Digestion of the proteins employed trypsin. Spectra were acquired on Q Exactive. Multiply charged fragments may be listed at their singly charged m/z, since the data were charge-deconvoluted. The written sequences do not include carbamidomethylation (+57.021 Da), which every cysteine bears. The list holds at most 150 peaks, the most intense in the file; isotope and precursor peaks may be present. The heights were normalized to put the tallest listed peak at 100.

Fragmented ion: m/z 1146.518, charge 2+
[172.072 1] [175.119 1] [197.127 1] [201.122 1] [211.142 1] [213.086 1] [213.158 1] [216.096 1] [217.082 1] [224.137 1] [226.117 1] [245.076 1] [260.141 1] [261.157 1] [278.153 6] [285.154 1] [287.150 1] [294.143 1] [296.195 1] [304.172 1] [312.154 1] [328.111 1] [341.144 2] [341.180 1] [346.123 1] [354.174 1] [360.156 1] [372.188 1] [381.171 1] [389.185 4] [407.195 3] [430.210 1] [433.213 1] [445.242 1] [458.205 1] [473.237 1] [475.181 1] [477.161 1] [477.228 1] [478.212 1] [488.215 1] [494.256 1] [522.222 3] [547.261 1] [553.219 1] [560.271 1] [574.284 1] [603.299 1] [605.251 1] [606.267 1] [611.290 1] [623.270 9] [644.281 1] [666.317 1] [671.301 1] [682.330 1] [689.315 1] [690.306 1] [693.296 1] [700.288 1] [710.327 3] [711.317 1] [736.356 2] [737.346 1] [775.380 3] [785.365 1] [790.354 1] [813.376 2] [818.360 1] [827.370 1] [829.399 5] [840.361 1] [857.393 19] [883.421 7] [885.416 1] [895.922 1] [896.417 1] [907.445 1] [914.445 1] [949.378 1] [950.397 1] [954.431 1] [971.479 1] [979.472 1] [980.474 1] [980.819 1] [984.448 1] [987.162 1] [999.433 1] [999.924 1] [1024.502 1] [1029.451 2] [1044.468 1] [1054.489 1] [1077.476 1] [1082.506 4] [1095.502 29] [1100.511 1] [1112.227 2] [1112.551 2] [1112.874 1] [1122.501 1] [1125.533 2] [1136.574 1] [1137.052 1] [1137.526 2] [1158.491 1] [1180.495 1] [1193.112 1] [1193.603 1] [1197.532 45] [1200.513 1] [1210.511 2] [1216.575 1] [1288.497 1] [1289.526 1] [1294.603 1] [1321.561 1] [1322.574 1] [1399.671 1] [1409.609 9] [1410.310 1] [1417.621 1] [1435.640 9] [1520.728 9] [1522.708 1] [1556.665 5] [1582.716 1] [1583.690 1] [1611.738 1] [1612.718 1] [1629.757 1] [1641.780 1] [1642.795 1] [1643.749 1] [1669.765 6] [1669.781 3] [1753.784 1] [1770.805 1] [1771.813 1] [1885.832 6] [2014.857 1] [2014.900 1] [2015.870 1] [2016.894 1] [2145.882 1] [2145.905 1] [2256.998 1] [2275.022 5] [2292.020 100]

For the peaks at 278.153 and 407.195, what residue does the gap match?
That is a gap of 129.042, so it matches glutamate (E) (residue mass 129.043).

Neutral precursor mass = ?
It is 2291.021 Da, since (m/z − 1.00728) × 2 gives that value.

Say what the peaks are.
278.153 y2, 407.195 y3, 522.222 y4, 623.270 y5, 736.356 y6, 883.421 y7, 1095.502 y9, 1435.640 y12, 1582.716 y13, 547.261 b4, 710.327 b5, 857.393 b6, 1082.506 b8, 1197.532 b9, 1409.609 b11, 1556.665 b12, 1669.765 b13, 1770.805 b14, 1885.832 b15, 2145.905 b17, 260.141 y2-H2O, 389.185 y3-H2O, 1321.561 y11-NH3, 1417.621 y12-H2O, 287.150 b2-NH3, 693.296 b5-NH3, 840.361 b6-NH3, 1180.495 b9-NH3, 1753.784 b14-NH3, 999.433 b16-NH3^2, 682.330 a5, 829.399 a6, 2292.020 precursor, 213.086 internal DP, 217.082 internal TD, 226.117 internal PQ, 245.076 internal DE, 261.157 internal FI, 328.111 internal DPD, 341.144 internal PQD, 346.123 internal TDE, 360.156 internal PDF, 473.237 internal PDFI, 475.181 internal DPDF, 477.161 internal TDEM, 488.215 internal FPQD, 574.284 internal PDFIT, 689.315 internal PDFITD, 700.288 internal PQDPDF, 1322.574 y11-NH3 isotope, 1771.813 b14 isotope

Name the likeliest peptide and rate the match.
FRENYFPQDPDFITDEMK [very strong, 99%]

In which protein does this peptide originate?
Uncharacterized protein (NEMVEDRAFT_v1g70038, A7S7J2), residues 28 to 45.